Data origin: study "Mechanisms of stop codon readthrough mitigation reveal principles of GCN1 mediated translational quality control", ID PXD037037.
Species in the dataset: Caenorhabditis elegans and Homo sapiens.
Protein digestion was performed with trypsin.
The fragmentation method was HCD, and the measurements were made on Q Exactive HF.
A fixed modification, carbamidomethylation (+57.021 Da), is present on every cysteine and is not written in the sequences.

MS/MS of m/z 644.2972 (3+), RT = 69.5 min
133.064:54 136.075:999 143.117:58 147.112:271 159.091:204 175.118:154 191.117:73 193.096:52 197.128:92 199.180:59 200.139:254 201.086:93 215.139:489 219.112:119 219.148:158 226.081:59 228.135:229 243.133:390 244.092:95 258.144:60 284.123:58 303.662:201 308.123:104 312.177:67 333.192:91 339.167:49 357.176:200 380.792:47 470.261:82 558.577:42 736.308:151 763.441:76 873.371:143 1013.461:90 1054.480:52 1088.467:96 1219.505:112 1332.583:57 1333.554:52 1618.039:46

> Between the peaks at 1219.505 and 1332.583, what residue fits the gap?
The difference is 113.078, which corresponds to leucine or isoleucine (L/I), residue mass 113.084.

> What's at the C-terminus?
K = lysine.

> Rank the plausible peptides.
IENLELMSQHGCN[+0.9840]AWK (prob. 0.95)

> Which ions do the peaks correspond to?
| m/z | ion |
|---|---|
| 147.112 | y1 |
| 159.091 | W immonium |
| 200.139 | NL-CO internal |
| 215.139 | a2 |
| 226.081 | EN-H2O internal |
| 228.135 | NL internal |
| 243.133 | b2 |
| 244.092 | EN internal |
| 333.192 | y2 |
| 339.167 | b3-H2O |
| 357.176 | b3 |
| 470.261 | b4 |
| 736.308 | y6 |
| 873.371 | y7 |
| 1088.467 | y9 |
| 1219.505 | y10 |
| 1332.583 | y11 |

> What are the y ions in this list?
y1, y2, y6, y7, y9, y10 and y11.

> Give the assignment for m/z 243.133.
The ion b2 accounts for m/z 243.133: the first 2 residues (IE), charge 1+.

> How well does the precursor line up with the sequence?
The theoretical value, m/z 644.2977, yields a relative error of -0.8 ppm.